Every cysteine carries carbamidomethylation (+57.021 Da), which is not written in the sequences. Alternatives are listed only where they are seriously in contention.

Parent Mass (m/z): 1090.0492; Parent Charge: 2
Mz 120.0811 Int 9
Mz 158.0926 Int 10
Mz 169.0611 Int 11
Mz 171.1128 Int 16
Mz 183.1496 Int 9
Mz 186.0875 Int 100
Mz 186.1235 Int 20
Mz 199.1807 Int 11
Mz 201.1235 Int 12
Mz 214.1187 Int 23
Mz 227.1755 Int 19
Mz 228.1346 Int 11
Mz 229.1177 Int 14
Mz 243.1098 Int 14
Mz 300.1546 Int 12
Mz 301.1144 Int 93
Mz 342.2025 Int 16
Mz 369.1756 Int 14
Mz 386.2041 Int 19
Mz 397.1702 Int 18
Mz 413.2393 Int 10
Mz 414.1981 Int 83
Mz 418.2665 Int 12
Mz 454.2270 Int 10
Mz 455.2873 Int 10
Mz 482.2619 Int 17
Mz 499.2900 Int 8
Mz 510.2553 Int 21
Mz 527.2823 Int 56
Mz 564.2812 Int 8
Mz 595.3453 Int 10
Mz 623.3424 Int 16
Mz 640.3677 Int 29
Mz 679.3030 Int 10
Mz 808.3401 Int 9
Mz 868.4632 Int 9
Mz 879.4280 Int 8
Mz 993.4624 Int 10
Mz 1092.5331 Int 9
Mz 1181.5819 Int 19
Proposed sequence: VAVDSVFEQNEMIDAIAVTK
Estimated probability: 0.60
Other possibilities: none in contention
Measured neutral mass: 2178.084 Da
Peak annotations: 171.1128 (b2), 418.2665 (y4), 454.2270 (b5-H2O), 120.0811 (immonium F)

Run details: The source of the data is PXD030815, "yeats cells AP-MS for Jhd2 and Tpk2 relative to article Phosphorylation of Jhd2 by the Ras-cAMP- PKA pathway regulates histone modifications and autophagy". Sample source (organism): Saccharomyces cerevisiae. The study asks how glucose availability, via the Ras-cAMP-PKA pathway, regulates histone H3K4 trimethylation through phosphorylation of the demethylase Jhd2 by the PKA subunit Tpk2. Affinity purification-mass spectrometry of tagged Jhd2 and Tpk2 from yeast was used to find interacting proteins and to map Jhd2 phosphorylation sites (S321, S340). Recorded for this sample: material: affinity-purified protein complexes from cell lysate; medium: YPD rich medium; time: grown to OD600 1.0; extract: anti-FLAG or IgG bead affinity purification, on-bead trypsin digest. Enzyme used for proteolysis: trypsin. Instrument: Q Exactive HF, HCD.